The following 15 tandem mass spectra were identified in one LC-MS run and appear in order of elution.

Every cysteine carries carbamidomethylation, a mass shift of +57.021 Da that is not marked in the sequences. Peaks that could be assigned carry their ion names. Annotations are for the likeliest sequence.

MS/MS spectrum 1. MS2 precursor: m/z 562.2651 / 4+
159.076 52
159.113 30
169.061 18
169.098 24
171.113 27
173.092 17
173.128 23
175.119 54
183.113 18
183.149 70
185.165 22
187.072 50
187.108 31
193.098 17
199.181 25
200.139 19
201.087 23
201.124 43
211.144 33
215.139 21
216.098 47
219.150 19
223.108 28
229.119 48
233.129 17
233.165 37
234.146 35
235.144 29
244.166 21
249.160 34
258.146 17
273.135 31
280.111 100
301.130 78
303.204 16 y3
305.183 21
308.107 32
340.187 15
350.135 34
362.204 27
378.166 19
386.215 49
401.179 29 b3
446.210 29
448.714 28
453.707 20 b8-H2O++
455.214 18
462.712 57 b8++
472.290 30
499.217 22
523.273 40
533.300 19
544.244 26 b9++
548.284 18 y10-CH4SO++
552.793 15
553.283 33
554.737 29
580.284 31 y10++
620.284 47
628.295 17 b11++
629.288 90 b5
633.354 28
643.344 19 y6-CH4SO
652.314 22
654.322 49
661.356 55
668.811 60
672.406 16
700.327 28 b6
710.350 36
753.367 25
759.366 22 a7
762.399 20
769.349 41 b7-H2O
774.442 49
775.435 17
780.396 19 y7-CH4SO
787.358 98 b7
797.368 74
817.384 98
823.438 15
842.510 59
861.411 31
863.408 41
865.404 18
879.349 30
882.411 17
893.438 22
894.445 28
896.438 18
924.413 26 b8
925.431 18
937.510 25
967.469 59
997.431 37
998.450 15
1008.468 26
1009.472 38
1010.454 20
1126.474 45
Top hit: RDEIDASHYPAFHQM(ox)EGVK
Assignment confidence: 0.90
Also possible: nothing close

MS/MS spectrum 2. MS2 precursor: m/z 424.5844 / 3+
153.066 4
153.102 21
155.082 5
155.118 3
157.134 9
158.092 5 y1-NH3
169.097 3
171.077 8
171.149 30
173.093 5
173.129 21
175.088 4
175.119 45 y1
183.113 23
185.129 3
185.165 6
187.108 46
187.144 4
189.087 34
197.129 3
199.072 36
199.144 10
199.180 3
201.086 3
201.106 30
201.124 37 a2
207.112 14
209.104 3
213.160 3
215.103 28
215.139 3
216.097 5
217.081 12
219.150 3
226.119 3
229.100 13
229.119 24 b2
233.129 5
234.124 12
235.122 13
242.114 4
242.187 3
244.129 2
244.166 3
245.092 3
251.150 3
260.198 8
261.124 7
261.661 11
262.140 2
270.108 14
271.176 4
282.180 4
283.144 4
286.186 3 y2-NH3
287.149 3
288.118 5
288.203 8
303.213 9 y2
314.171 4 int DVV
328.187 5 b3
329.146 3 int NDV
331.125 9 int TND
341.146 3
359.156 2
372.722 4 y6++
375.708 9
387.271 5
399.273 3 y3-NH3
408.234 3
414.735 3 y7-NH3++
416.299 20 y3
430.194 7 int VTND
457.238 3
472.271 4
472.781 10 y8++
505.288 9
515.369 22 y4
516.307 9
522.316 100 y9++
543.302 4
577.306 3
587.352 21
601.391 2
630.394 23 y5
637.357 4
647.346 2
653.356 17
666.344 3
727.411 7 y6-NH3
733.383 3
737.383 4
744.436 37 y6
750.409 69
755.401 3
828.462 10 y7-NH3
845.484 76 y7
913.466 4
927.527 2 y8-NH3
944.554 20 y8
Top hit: LDVVTNDVLKR
Assignment confidence: 0.99
Also possible: nothing close

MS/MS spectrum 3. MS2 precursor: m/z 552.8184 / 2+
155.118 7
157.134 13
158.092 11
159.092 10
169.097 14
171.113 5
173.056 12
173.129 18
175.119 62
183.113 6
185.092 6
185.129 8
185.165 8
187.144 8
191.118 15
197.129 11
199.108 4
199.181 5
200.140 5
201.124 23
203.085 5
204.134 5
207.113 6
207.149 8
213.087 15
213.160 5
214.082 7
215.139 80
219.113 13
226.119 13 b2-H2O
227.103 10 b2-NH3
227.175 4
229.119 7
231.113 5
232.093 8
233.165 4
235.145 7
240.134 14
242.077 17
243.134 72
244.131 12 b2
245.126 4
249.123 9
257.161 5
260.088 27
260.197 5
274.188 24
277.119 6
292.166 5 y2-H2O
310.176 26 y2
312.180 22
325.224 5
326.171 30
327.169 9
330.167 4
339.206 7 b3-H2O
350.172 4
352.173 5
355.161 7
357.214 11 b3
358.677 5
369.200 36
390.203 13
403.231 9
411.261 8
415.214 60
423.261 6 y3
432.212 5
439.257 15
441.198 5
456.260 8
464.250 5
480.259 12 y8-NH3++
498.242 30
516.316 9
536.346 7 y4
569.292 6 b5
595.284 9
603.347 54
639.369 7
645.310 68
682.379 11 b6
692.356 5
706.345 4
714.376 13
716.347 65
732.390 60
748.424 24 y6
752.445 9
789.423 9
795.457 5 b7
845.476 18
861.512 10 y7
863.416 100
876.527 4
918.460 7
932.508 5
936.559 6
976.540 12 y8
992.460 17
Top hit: KDLPDLIYK
Assignment confidence: 0.90
Also possible: nothing close

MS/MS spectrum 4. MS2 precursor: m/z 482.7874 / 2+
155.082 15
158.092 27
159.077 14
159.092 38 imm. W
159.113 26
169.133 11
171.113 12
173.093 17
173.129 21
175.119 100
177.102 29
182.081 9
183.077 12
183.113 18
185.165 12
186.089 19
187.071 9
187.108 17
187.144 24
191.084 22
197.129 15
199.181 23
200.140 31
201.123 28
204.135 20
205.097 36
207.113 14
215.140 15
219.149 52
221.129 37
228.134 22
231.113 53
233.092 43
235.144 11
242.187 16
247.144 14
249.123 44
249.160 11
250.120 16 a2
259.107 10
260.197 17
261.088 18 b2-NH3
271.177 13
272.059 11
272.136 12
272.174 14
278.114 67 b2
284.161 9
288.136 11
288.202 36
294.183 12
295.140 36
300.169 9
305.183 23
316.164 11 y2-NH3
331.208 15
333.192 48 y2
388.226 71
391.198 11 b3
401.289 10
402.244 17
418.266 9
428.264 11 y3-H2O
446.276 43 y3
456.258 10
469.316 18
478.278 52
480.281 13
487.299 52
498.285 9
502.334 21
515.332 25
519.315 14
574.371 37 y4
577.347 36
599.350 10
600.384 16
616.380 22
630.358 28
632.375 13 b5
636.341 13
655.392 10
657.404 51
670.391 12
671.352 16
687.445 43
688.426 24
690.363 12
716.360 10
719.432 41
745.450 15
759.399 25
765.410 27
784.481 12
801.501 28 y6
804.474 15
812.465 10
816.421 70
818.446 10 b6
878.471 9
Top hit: YNIKIWK
Assignment confidence: 0.98
Also possible: nothing close

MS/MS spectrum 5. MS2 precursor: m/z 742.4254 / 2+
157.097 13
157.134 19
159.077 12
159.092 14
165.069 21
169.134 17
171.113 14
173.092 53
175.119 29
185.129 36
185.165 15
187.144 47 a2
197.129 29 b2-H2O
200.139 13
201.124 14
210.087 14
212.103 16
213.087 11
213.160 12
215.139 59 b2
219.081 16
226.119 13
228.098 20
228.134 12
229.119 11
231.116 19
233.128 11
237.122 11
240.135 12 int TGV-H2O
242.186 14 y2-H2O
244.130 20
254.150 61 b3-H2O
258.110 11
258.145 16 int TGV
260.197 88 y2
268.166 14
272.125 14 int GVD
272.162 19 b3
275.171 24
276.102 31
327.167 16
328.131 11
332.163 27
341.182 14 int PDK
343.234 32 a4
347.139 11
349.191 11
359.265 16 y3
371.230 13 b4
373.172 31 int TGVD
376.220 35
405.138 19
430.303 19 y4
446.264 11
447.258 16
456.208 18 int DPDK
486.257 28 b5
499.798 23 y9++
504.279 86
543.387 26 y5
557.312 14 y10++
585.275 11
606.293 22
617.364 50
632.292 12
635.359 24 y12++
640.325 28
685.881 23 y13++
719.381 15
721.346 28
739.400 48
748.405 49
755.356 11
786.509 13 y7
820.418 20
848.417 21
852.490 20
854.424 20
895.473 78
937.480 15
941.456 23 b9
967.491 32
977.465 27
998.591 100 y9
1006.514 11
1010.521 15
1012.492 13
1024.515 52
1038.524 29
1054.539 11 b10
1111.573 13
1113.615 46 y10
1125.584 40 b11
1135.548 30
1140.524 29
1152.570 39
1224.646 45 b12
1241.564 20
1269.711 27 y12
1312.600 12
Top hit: LTGVDPDKDIAVLK
Assignment confidence: 0.99
Also possible: nothing close

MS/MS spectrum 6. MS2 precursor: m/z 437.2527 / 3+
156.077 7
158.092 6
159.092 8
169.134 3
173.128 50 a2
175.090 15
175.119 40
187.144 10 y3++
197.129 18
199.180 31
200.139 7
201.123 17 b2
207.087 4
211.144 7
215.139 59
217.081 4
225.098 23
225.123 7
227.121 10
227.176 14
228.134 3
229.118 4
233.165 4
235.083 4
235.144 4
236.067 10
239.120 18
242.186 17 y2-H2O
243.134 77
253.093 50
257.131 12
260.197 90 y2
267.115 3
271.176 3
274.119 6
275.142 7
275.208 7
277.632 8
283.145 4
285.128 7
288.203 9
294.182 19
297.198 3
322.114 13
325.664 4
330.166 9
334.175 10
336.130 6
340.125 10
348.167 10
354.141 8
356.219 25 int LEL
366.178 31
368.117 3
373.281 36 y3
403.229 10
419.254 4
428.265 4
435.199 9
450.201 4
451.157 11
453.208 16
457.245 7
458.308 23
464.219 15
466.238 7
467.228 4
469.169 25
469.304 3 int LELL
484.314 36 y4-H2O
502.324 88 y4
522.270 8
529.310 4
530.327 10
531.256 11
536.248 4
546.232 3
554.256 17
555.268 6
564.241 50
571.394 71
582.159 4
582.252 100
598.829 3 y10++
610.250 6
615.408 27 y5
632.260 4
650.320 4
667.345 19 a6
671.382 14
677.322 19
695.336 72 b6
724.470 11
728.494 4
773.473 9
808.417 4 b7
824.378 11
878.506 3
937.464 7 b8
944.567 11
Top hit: LSISFM(ox)LELLK
Assignment confidence: 0.95
Also possible: nothing close

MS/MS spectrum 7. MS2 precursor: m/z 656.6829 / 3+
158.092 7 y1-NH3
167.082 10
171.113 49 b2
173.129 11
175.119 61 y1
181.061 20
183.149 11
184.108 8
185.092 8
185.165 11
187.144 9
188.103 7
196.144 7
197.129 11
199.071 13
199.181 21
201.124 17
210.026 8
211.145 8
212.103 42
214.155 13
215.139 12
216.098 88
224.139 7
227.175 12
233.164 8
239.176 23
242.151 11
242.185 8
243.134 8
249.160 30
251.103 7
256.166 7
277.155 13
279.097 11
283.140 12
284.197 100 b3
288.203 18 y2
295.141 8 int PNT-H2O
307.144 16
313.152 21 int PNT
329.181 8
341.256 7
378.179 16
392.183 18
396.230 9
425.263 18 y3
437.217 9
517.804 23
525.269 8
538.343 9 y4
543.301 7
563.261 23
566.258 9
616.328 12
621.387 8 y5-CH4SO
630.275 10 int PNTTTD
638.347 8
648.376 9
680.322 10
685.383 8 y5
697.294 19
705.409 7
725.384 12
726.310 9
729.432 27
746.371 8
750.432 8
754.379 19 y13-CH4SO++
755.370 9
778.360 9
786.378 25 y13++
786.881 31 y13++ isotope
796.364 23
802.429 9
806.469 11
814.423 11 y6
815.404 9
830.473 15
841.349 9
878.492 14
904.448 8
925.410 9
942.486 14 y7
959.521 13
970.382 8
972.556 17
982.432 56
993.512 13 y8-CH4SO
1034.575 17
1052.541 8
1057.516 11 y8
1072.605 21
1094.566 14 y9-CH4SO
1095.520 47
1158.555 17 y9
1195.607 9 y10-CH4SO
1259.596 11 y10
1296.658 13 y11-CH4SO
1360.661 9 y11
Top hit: GLLLPNTTTDQEM(ox)LHIR
Assignment confidence: 0.99
Also possible: nothing close

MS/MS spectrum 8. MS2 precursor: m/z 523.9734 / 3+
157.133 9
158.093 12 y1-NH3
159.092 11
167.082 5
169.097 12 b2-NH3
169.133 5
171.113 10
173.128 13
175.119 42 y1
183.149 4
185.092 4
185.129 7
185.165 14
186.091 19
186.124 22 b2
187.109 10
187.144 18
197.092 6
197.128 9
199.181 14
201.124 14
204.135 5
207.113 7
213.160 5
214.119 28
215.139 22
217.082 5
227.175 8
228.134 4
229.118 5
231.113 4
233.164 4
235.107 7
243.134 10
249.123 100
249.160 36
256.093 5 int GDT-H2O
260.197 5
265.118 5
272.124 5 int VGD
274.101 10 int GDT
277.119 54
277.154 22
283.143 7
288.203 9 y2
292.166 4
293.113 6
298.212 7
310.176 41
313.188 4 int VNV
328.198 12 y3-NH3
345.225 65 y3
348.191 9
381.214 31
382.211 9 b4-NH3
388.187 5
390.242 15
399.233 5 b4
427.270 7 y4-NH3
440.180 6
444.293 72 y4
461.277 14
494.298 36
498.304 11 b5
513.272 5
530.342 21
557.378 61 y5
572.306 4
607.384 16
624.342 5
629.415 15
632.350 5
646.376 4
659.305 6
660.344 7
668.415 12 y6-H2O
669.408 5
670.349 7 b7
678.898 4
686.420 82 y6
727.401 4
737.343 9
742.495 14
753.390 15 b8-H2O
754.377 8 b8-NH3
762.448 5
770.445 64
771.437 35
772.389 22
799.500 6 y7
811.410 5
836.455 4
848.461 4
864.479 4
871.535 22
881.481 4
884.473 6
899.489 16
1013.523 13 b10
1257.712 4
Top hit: GKVNVGDTIEIVGLR
Assignment confidence: 0.99
Also possible: nothing close

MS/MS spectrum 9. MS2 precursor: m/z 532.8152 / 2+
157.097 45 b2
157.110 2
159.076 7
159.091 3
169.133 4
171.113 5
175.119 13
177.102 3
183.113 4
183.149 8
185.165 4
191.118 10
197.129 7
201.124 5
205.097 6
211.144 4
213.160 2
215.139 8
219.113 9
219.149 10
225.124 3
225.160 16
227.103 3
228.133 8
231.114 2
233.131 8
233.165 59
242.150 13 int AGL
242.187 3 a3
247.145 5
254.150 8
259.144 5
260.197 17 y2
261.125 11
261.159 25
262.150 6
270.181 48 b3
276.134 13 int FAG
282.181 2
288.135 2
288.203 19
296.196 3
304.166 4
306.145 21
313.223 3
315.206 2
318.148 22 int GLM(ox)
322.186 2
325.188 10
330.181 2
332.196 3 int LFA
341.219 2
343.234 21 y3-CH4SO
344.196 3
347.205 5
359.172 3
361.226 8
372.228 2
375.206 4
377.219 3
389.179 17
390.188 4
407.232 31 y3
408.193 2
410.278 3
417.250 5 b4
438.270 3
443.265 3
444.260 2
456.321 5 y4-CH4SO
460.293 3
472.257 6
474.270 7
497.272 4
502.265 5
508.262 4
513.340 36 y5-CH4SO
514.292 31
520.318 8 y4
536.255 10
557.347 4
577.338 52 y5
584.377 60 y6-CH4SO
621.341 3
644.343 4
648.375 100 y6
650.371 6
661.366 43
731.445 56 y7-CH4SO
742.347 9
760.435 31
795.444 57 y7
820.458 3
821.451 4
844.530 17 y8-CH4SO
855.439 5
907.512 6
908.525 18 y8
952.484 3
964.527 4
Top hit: GVLFAGLM(ox)IK
Assignment confidence: 0.99
Also possible: nothing close

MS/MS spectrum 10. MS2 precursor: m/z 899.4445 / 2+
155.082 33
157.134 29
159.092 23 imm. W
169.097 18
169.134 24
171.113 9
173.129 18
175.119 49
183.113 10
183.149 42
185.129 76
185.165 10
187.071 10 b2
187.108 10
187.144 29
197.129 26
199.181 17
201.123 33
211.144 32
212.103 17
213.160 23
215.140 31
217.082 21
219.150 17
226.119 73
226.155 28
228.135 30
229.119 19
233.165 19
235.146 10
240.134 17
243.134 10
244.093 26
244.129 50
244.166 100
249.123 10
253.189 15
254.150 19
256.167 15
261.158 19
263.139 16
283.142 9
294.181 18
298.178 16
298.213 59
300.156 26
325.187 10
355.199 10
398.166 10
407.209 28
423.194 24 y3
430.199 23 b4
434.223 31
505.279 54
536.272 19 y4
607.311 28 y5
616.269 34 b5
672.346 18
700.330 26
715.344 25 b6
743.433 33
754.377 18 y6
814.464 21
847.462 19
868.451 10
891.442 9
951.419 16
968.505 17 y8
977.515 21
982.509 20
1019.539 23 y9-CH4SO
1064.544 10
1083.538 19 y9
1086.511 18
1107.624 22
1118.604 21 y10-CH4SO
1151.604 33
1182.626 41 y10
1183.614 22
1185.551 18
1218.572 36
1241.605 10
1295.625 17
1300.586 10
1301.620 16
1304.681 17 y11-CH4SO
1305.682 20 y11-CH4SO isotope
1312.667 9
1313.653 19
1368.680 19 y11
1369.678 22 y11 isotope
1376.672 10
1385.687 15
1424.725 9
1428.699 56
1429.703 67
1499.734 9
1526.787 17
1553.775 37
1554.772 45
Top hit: GEDKWVDTIFALM(ox)EK
Assignment confidence: 0.90
Also possible: nothing close

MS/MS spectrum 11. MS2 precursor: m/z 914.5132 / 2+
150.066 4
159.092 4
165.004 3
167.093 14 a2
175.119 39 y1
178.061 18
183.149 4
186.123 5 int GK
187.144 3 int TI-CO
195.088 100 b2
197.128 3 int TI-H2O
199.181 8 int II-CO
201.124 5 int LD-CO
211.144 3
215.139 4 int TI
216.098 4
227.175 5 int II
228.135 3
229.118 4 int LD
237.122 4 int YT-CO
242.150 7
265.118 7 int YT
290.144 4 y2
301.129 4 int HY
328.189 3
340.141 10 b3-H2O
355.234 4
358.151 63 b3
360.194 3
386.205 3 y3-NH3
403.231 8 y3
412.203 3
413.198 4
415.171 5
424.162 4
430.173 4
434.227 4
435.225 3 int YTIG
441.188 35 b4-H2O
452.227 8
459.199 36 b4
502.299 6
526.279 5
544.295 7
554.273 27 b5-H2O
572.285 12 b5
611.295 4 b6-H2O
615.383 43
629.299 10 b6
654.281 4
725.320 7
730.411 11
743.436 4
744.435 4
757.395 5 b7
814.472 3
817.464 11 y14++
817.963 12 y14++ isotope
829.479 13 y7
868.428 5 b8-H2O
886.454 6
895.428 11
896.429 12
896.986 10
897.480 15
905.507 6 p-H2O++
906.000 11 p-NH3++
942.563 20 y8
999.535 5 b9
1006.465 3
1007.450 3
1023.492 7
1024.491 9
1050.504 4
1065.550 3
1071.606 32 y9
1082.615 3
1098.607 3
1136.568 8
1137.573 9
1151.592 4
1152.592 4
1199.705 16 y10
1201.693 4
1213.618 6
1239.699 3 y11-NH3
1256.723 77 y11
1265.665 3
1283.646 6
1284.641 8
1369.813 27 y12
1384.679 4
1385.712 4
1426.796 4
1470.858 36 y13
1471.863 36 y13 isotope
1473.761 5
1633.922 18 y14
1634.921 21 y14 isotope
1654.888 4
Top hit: GHYTIGKEIIEIALDR
Assignment confidence: 0.99
Also possible: nothing close

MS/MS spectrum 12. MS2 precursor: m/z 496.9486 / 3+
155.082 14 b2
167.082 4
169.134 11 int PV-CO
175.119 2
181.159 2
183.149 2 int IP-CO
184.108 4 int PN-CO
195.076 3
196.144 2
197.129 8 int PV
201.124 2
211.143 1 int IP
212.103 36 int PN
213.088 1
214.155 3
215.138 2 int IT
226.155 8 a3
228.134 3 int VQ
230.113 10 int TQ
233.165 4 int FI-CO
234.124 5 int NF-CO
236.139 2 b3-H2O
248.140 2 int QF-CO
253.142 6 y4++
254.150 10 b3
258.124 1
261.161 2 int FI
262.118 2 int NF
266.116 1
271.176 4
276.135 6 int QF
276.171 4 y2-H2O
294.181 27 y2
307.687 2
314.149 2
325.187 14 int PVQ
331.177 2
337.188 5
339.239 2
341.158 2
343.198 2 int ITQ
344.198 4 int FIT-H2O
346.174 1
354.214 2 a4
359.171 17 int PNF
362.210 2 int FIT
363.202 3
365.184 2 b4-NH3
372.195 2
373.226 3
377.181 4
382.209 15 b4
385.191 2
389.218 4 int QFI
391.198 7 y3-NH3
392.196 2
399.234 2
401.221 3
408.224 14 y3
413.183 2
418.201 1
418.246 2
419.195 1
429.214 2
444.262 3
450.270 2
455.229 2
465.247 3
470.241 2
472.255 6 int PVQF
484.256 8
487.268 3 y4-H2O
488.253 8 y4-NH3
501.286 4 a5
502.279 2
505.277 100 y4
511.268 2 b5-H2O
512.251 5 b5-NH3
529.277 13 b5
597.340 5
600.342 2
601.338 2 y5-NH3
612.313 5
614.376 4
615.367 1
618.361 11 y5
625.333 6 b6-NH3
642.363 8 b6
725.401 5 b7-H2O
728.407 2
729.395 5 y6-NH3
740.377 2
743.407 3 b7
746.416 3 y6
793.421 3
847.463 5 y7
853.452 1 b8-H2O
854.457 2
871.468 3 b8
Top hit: GPVQFITQIPNFK
Assignment confidence: 0.99
Also possible: nothing close

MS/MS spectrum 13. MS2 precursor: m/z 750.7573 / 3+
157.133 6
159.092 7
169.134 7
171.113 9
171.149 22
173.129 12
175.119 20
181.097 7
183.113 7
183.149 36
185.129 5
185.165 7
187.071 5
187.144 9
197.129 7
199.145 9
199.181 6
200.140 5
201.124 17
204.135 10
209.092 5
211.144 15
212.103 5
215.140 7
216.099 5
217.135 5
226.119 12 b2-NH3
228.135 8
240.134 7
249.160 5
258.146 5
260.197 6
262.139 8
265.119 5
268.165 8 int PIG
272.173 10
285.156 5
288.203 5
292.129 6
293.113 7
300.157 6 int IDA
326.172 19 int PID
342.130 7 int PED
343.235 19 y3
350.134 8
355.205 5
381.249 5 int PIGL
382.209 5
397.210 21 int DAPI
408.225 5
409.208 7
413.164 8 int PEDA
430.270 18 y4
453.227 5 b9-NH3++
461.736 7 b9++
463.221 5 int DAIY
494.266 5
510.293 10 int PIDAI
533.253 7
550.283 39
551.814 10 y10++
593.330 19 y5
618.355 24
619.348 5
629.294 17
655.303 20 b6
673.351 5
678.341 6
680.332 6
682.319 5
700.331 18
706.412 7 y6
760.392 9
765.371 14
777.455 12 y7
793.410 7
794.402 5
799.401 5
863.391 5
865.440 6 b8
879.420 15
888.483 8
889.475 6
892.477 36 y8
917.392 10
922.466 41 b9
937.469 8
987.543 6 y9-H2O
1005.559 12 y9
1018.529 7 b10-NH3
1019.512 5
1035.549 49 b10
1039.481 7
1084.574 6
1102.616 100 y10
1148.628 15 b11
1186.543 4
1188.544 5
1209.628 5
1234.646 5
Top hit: NKPEDAPIGLIPIDAIYSPVK
Assignment confidence: 0.99
Also possible: nothing close

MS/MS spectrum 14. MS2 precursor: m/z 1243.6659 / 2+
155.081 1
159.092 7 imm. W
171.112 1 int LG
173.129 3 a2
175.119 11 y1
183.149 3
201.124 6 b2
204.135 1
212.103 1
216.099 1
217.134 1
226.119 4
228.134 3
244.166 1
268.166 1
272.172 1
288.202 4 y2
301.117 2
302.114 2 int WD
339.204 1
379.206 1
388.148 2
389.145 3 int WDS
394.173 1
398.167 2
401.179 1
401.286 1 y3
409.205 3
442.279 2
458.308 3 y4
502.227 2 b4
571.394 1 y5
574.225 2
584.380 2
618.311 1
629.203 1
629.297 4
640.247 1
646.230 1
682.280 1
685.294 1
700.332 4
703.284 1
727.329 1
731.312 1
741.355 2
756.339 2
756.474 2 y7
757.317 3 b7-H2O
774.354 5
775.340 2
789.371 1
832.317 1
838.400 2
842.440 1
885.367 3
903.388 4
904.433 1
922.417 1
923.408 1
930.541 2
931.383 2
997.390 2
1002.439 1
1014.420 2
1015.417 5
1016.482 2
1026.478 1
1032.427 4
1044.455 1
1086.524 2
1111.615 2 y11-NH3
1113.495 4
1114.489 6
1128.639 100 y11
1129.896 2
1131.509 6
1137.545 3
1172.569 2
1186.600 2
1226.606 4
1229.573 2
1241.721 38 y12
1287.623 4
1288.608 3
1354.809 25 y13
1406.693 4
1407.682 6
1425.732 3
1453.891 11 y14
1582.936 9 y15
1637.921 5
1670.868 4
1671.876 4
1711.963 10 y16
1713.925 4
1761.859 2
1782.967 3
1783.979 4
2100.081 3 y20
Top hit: TVWDSDAEEVILPSSTGQLGILR
Assignment confidence: 0.90
Also possible: nothing close

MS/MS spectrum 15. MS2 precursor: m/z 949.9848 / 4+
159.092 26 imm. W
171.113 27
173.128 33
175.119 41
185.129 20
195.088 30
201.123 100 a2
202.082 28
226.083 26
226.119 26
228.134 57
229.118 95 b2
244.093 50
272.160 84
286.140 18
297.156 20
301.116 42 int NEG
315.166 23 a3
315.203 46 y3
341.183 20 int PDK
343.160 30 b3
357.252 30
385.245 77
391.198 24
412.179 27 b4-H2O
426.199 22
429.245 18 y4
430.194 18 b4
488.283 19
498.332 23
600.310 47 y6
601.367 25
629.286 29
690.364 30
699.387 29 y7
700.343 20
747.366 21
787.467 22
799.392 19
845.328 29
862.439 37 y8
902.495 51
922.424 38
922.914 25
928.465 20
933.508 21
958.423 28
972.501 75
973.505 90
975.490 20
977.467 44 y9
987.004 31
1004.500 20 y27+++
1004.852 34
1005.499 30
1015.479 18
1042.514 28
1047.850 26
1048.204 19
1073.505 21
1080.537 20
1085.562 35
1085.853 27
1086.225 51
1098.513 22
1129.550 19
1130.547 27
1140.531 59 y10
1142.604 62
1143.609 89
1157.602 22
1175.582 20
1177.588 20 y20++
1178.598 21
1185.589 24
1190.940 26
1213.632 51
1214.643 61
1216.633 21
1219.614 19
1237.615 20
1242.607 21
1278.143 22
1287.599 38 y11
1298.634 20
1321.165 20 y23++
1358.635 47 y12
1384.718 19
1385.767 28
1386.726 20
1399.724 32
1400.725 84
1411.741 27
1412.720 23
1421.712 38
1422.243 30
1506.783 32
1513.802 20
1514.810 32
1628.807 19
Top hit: VENSLNEGLSLSEAWSRIPDKLAFYDYVGNNPAK
Assignment confidence: 0.90
Also possible: nothing close

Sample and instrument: Protease: trypsin. Acquired on Q Exactive.